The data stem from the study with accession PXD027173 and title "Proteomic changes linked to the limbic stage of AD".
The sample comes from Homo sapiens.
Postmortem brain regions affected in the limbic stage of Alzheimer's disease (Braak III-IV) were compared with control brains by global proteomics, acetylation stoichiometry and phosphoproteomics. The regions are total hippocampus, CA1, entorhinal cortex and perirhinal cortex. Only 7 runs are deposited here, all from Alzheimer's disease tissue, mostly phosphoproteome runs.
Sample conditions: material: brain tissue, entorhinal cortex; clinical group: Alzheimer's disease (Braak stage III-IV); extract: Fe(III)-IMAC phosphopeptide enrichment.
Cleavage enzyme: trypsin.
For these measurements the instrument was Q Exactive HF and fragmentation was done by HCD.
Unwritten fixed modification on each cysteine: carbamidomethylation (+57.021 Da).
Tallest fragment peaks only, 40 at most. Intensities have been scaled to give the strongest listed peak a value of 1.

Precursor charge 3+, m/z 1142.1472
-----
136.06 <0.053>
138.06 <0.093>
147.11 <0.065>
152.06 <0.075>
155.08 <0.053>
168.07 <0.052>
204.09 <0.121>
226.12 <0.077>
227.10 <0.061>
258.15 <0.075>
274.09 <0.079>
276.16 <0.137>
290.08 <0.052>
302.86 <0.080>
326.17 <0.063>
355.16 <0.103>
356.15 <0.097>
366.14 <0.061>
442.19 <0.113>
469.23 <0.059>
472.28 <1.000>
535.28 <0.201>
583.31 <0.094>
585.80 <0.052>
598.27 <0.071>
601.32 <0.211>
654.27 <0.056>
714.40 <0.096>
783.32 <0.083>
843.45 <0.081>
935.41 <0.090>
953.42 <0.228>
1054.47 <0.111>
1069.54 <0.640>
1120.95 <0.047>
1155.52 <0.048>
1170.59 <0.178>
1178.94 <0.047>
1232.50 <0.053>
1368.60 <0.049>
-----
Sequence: GPAESPDEGITTT(ph)EGEGECEQTPEELEPVEK
P(correct): 0.80
Lower-ranked matches: GPAESPDEGITT(ph)TEGEGECEQTPEELEPVEK 0.15
Organism: Homo sapiens | Observed mass: 3423.420 Da
Peak labels for the first candidate: 147.11 = y1; 155.08 = b2; 226.12 = b3; 227.10 = int. PE; 258.15 = y2-H2O; 276.16 = y2; 290.08 = int. EC; 326.17 = int. EPV; 355.16 = b4; 356.15 = int. PEE; 442.19 = b5; 469.23 = int. PEEL; 472.28 = y4; 535.28 = y9++; 583.31 = y5-H2O; 585.80 = y10++; 598.27 = int. PEELE; 601.32 = y5; 654.27 = b7; 714.40 = y6; 783.32 = b8; 843.45 = y7; 935.41 = b10-H2O; 953.42 = b10; 1054.47 = b11; 1069.54 = y9; 1155.52 = b12; 1170.59 = y10